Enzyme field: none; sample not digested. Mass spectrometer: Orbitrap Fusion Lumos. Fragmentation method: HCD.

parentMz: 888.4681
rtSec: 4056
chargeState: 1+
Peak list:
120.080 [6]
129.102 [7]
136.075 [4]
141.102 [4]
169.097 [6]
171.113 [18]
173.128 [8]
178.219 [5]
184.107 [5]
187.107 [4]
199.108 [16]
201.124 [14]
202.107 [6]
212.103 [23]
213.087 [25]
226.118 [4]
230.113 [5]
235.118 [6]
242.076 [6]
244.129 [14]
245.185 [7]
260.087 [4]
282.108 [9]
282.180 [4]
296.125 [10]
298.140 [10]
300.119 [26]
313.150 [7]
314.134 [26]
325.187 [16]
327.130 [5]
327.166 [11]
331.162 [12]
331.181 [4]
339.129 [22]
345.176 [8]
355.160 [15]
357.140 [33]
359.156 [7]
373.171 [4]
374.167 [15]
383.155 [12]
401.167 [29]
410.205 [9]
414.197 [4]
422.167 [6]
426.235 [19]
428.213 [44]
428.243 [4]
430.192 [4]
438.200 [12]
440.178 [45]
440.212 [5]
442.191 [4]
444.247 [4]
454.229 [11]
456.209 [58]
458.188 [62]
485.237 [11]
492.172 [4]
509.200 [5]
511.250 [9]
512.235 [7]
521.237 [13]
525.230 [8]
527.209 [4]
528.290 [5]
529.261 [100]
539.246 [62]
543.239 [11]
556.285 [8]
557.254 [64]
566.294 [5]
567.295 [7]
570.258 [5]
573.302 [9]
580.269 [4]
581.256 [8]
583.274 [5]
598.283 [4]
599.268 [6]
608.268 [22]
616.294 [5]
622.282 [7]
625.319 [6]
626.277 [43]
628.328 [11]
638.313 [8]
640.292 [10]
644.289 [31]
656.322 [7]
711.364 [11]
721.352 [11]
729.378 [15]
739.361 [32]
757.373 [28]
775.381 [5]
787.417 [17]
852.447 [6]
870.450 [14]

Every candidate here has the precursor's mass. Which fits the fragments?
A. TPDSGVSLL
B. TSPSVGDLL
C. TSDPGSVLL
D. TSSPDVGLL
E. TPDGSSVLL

Option A. b and y ion matches: 9 for A, 6 for B, 6 for C, 5 for D and 7 for E.

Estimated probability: 99%
Fragment ions: 171.113 = a2 | 199.108 = b2 | 226.118 = internal SGV-H2O | 242.076 = internal DSG-H2O | 244.129 = internal SGV | 245.185 = y2 | 260.087 = internal DSG | 282.108 = internal PDS-H2O | 300.119 = internal PDS | 314.134 = b3 | 331.162 = internal SGVS | 357.140 = internal PDSG | 359.156 = internal DSGV | 373.171 = a4 | 383.155 = b4-H2O | 401.167 = b4 | 430.192 = a5 | 440.178 = b5-H2O | 456.209 = internal PDSGV | 458.188 = b5 | 529.261 = a6 | 539.246 = b6-H2O | 543.239 = internal PDSGVS | 557.254 = b6 | 616.294 = a7 | 626.277 = b7-H2O | 644.289 = b7 | 729.378 = a8 | 739.361 = b8-H2O | 757.373 = b8 | 787.417 = y8 | 870.450 = precursor-H2O